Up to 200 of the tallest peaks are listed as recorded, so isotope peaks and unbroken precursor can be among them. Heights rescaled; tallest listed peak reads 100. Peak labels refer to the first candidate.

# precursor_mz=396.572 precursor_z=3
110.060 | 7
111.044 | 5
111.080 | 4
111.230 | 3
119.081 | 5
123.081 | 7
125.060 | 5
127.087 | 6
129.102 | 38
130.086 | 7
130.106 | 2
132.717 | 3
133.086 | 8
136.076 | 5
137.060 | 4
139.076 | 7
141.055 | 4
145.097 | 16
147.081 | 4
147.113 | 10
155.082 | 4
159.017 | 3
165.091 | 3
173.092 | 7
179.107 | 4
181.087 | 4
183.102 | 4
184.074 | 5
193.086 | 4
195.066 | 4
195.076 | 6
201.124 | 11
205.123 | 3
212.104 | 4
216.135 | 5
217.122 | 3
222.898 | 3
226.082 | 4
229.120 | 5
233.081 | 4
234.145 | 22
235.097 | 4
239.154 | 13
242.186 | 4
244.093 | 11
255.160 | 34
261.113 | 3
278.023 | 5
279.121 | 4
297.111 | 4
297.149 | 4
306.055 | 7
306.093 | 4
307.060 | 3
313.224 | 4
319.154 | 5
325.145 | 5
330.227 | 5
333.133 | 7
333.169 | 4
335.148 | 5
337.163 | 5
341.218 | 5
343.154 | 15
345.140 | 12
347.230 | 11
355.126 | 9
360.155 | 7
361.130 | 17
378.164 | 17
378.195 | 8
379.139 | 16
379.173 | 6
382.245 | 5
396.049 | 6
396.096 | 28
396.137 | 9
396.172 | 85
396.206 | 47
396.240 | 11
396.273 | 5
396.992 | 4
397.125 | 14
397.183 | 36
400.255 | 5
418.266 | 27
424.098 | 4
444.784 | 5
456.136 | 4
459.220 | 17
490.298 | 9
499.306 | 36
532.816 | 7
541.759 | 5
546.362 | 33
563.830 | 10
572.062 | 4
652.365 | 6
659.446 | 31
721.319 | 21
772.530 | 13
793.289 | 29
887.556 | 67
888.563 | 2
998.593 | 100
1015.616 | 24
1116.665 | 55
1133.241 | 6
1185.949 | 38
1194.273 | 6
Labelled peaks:
y1 +K: 147.113
y2 +S: 234.145
y3 +L: 347.230
y4 +A: 418.266
y5 +K: 546.362
y6 +L: 659.446
y6++: 330.227
y7 +I: 772.530
y8 +D: 887.556
y9 +Q: 1015.616
y10 +T: 1116.665
b2 +AT: 173.092
y1-H2O: 129.102
y1-NH3: 130.086
y2-H2O: 216.135
y2-NH3: 217.122
y4-H2O: 400.255
y4-NH3++: 201.124
y9-NH3: 998.593
y9-H2O++: 499.306
b2-H2O: 155.082
a2: 145.097
internal-DI: 229.120
internal-LK: 242.186
internal-QD: 244.093
internal-LKA: 313.224
internal-TQD: 345.140
y1-H2O isotope: 130.106
y8 isotope: 888.563
Suggested sequence: ATQDILKALSK, secure
Modifications: none
Elemental formula: C52H94N14O17
Calculated mass: 1186.6921 Da
Intensity explained: 43%
Backbone bonds with an ion: 10 of 10
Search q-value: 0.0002
From protein: Histone-lysine N-methyltransferase MECOM (MECOM, Q03112)
Neutral mass: 1186.694 Da
Order taken from the database: none

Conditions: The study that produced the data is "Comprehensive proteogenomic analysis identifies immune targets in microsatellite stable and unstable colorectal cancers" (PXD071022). The sample material stems from Homo sapiens. Sample details: material: primary tumor tissue (colon); clinical group: gastrointestinal stromal tumor; extract: HLA class I peptides (W6/32 immunoprecipitation). Keep in mind that nobody digested this sample with a protease before measuring it. The experiment used Orbitrap Ascend as its mass spectrometer.